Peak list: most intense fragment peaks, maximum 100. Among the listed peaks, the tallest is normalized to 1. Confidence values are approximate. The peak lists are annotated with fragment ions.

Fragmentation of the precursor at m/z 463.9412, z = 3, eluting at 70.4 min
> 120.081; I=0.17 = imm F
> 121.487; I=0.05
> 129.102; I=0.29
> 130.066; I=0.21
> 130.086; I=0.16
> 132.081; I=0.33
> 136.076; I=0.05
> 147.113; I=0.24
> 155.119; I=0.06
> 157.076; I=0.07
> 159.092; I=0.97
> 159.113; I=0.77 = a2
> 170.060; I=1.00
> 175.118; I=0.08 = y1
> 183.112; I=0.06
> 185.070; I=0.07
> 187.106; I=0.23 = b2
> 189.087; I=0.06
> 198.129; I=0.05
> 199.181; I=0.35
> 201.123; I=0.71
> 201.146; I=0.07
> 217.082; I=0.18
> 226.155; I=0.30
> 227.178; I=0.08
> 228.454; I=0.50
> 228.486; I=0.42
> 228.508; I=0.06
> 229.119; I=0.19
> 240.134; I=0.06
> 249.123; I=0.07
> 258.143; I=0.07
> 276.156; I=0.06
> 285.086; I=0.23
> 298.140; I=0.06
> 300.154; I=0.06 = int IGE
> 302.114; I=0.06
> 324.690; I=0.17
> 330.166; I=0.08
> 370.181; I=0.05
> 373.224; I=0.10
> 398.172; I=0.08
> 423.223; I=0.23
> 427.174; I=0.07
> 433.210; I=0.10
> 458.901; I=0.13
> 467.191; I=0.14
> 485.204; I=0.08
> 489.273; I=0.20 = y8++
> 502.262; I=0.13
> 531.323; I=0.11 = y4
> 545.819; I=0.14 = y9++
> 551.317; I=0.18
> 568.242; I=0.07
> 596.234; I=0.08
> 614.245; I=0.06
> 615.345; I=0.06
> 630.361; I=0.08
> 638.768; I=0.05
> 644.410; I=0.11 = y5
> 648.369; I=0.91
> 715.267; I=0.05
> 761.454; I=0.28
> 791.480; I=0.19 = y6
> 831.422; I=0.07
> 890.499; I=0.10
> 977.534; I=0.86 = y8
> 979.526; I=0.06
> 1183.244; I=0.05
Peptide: SVLIGEFLEKVR
Confidence: firm
Formula: C64H108N16O18
Calculated mass: 1388.8028 Da
Matched intensity: 22%
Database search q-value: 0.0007
Neutral mass: 1388.802 Da
Residues whose order the peaks leave open: S1-V2, G5-E6, E9-V11
Another precursor seems to contribute: WDLSELPKFEK, charge 3, m/z 464.58; its peaks: y1 147.11, y2 276.16, b2 302.11, y3 423.22, y4 551.32, y5 648.37, y6 761.45, y7 890.50

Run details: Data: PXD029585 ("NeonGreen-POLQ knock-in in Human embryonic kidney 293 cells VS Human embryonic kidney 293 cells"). The sample was prepared from Homo sapiens. Sample details: strain: HEK-293T; material: nuclear extract; extract: mNeonGreen-Trap immunoprecipitation. Enzyme: trypsin. Run on Orbitrap Exploris 480, fragmented with HCD.